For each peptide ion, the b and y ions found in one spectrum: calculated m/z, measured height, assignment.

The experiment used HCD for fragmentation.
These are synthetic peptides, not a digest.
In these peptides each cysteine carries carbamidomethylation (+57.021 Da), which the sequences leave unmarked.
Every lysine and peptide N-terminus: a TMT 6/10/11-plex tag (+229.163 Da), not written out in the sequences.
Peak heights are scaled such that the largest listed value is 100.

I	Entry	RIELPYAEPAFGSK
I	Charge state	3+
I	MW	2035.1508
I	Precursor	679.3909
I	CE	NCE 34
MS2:
	314.703 : 11 = b(3)++
	334.202 : 3 = y(4)++
	371.245 : 9 = b(4)++
	376.276 : 21 = y(1)
	386.271 : 4 = b(1)
	418.247 : 40 = y(6)++
	419.771 : 26 = b(5)++
	463.308 : 25 = y(2)
	501.303 : 40 = b(6)++
	520.329 : 93 = y(3)
	536.821 : 51 = b(7)++
	601.343 : 100 = b(8)++
	628.398 : 11 = b(3)
	649.869 : 36 = b(9)++
	667.398 : 86 = y(4)
	685.388 : 27 = b(10)++
	738.435 : 45 = y(5)
	741.482 : 13 = b(4)
	758.922 : 3 = b(11)++
	787.432 : 5 = b(12)++
	830.948 : 1 = b(13)++
	835.488 : 81 = y(6)
	964.530 : 7 = y(7)
	1001.598 : 12 = b(6)
	1035.567 : 5 = y(8)
	1072.635 : 18 = b(7)
	1198.631 : 1 = y(9)
	1201.678 : 50 = b(8)
	1369.768 : 3 = b(10)
END

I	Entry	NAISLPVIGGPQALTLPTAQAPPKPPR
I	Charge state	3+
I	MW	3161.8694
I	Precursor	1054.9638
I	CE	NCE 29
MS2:
	175.119 : 1 = y(1)
	344.213 : 3 = b(1)
	369.224 : 12 = y(3)
	415.250 : 5 = b(2)
	460.798 : 17 = y(6)++
	496.316 : 3 = y(7)++
	528.334 : 14 = b(3)
	560.345 : 1 = y(8)++
	595.864 : 2 = y(9)++
	615.366 : 12 = b(4)
	694.914 : 31 = y(11)++
	728.450 : 50 = b(5)
	751.456 : 9 = y(12)++
	801.980 : 4 = y(13)++
	823.535 : 3 = y(5)
	825.503 : 2 = b(6)
	858.522 : 3 = y(14)++
	894.041 : 2 = y(15)++
	920.588 : 36 = y(6)
	924.572 : 29 = b(7)
	991.625 : 10 = y(7)
	1006.596 : 5 = y(17)++
	1035.107 : 3 = y(18)++
	1037.656 : 42 = b(8)
	1063.618 : 7 = y(19)++
	1094.677 : 21 = b(9)
	1119.684 : 9 = y(8)
	1120.160 : 3 = y(20)++
	1151.699 : 31 = b(10)
	1190.721 : 5 = y(9)
	1218.220 : 18 = y(22)++
	1274.762 : 2 = y(23)++
	1291.768 : 4 = y(10)
	1318.278 : 4 = y(24)++
	1374.821 : 1 = y(25)++
	1376.810 : 3 = b(12)
	1388.821 : 100 = y(11)
	1397.833 : 4 = b(24)++
	1447.847 : 3 = b(13)
	1501.905 : 13 = y(12)
	1560.931 : 4 = b(14)
	1602.953 : 16 = y(13)
	1661.979 : 3 = b(15)
	1716.037 : 6 = y(14)
	1775.063 : 5 = b(16)
	1787.074 : 3 = y(15)
END

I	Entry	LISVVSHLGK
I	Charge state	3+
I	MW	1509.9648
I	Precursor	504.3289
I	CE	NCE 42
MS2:
	342.224 : 7 = y(4)++
	343.254 : 21 = b(1)
	376.276 : 21 = y(1)
	385.740 : 2 = y(5)++
	433.297 : 100 = y(2)
	456.338 : 23 = b(2)
	483.303 : 2 = b(7)++
	543.370 : 54 = b(3)
	546.381 : 64 = y(3)
	642.439 : 47 = b(4)
	683.440 : 7 = y(4)
	741.507 : 26 = b(5)
	770.472 : 8 = y(5)
	828.539 : 22 = b(6)
	869.541 : 1 = y(6)
END